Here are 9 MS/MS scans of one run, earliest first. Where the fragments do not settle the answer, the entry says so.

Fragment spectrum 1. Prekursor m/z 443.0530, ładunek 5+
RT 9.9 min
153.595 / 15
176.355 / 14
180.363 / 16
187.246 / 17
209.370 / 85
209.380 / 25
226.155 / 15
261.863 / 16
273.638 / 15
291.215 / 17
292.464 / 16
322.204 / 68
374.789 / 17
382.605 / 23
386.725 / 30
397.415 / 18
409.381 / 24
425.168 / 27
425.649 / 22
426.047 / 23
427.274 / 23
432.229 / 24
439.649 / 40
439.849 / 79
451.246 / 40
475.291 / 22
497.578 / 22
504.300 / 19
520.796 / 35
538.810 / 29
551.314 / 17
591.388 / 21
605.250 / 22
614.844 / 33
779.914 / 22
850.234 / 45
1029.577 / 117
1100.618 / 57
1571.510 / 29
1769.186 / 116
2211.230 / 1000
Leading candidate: PKRKVSSAEGAAKEEPKRRS
Estimated confidence: very likely
Matched intensity: 65% | Organism: Homo sapiens
Fragment assignments:
ion	m/z
b2	226.155
y5(2+)	322.204
y6(2+)	386.725
prec-NH3(5+)	439.649
prec-NH3(5+)+i	439.849
y7(2+)	451.246
b10(2+)	520.796
y11(2+)	614.844
y8	1029.577
y9	1100.618
prec	2211.230

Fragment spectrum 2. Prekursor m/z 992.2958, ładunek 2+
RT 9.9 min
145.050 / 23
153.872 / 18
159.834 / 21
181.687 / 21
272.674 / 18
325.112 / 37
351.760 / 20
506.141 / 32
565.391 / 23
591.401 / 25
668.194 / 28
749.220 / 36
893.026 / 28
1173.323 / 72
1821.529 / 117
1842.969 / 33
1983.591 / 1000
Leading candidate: no confident match

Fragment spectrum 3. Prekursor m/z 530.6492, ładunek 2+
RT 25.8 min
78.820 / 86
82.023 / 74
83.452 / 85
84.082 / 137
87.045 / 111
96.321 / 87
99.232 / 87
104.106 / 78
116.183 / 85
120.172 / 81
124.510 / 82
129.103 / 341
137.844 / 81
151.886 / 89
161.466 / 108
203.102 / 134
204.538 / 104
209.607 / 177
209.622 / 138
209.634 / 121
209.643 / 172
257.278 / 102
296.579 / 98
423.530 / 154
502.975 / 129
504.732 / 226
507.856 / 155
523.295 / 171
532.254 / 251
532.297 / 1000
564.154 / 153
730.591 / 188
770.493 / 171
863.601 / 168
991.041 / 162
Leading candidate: none found

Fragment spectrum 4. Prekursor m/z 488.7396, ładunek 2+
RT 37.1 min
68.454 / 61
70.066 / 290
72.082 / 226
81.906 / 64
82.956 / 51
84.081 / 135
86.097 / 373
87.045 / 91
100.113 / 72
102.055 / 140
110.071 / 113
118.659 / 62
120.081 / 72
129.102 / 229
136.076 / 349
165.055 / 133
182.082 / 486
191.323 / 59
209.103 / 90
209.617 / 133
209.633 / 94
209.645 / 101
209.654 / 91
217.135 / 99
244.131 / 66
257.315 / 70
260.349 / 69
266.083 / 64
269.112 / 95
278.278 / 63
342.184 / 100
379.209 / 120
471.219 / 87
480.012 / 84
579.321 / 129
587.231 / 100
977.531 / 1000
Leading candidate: HAVAVTESY
Estimated confidence: very likely
Matched intensity: 31% | Organism: Homo sapiens
Fragment assignments:
ion	m/z
V immonium	72.082
E immonium	102.055
H immonium	110.071
Y immonium	136.076
y1	182.082
b2	209.103
y2	269.112
b4	379.209
b6	579.321

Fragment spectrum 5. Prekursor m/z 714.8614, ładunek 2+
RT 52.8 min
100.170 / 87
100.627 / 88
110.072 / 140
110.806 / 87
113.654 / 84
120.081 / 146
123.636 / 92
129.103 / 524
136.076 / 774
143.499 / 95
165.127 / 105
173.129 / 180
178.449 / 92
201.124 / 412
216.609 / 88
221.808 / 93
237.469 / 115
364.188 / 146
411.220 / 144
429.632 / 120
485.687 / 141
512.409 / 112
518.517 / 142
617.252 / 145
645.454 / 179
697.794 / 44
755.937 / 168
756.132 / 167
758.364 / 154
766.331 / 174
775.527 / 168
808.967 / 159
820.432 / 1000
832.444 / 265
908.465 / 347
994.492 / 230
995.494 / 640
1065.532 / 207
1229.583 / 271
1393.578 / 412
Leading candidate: no confident match

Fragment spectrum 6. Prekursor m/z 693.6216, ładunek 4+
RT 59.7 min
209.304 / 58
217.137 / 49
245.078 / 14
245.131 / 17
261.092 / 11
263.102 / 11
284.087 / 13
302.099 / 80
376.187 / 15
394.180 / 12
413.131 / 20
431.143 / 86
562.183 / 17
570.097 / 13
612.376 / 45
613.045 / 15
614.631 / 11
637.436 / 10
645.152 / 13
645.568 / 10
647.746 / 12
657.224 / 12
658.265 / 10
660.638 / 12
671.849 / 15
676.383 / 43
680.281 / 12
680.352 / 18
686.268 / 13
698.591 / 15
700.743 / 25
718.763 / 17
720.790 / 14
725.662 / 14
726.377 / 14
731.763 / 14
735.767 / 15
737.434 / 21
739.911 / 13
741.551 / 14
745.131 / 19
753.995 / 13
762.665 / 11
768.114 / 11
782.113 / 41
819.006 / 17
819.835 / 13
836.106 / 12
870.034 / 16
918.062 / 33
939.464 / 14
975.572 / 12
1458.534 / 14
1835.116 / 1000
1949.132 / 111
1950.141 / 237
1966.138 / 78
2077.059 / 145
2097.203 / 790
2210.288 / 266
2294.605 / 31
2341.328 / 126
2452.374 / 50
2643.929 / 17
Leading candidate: (ac)-SGDEMIFDPTMSKKKKKKKKPFM
Estimated confidence: very likely
Matched intensity: 75% | Organism: Homo sapiens
Fragment assignments:
ion	m/z
int MI-CO	217.137
int DE	245.078
int MI	245.131
int EM	261.092
int FD	263.102
b3-H2O	284.087
b3	302.099
int IFD	376.187
y3	394.180
b4-H2O	413.131
b4	431.143
b5	562.183
y15(3+)	612.376
y18(3+)	737.434
y13(2+)	819.006
y15(2+)	918.062
y16(2+)	975.572
y15	1835.116
y16	1950.141
y17	2097.203
y18	2210.288
y19	2341.328
y20-H2O	2452.374

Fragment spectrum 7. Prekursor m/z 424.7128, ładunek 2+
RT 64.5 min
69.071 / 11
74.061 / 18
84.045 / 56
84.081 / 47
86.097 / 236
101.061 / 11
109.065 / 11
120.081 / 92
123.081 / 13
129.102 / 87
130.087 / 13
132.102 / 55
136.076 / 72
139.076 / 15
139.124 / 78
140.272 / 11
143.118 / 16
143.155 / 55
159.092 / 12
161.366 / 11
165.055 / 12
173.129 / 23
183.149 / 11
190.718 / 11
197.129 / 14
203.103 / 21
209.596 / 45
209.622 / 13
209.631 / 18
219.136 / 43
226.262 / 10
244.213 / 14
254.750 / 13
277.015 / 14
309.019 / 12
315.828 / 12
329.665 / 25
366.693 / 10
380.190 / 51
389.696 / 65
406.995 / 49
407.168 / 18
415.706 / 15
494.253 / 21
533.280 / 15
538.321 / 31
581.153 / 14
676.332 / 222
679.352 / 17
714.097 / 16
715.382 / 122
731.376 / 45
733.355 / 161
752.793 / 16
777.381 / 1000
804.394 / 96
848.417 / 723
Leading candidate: no reliable match

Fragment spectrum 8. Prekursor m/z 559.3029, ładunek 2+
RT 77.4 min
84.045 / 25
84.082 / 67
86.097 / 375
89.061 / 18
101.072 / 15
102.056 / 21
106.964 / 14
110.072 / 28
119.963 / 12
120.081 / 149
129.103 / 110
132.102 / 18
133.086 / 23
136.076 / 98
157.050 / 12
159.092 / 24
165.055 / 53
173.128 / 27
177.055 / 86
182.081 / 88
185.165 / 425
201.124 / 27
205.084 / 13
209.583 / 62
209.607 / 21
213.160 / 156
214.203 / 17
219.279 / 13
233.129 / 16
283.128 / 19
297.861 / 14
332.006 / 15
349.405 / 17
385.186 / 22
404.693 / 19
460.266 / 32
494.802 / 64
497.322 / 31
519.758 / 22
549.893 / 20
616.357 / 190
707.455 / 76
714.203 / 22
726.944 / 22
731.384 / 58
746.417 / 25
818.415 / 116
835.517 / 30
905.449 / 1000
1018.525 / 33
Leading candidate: VLSSDGVWRV
Estimated confidence: near certain
Matched intensity: 64% | Organism: Homo sapiens
Fragment assignments:
ion	m/z
L/I immonium	86.097
W immonium	159.092
int LS-CO	173.128
a2	185.165
int LS	201.124
b2	213.160
y3	460.266
y5	616.357
y6	731.384
y7	818.415
y8	905.449
y9	1018.525

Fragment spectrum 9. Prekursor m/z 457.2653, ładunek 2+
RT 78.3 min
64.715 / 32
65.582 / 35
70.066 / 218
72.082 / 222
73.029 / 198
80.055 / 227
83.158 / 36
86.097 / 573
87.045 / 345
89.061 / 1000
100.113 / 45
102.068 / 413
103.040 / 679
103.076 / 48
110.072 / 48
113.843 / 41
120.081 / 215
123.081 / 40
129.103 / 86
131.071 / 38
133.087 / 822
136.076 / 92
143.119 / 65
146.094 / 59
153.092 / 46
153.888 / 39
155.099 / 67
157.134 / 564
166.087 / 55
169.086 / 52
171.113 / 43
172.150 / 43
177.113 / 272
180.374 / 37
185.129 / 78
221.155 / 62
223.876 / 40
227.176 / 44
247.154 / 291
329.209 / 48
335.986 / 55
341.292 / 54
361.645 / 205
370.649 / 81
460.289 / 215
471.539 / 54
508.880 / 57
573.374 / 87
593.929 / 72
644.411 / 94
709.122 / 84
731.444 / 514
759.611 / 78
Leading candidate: no reliable match

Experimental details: The analysed material came from Homo sapiens. Tumor homogenized in CHAPS lysis buffer; MHC class I peptides immunoprecipitated with W6/32 antibody beads, dried; nano-LC C18 56-min gradient on Q Exactive HF, data-dependent top-20 MS/MS. Experimental condition: material: ovarian tumor tissue; clinical group: high-grade serous ovarian carcinoma; extract: MHC class I immunoprecipitated peptides (W6/32). Digestion: none; peptides measured without protease treatment. The mass spectrometer used for acquisition was Q Exactive HF.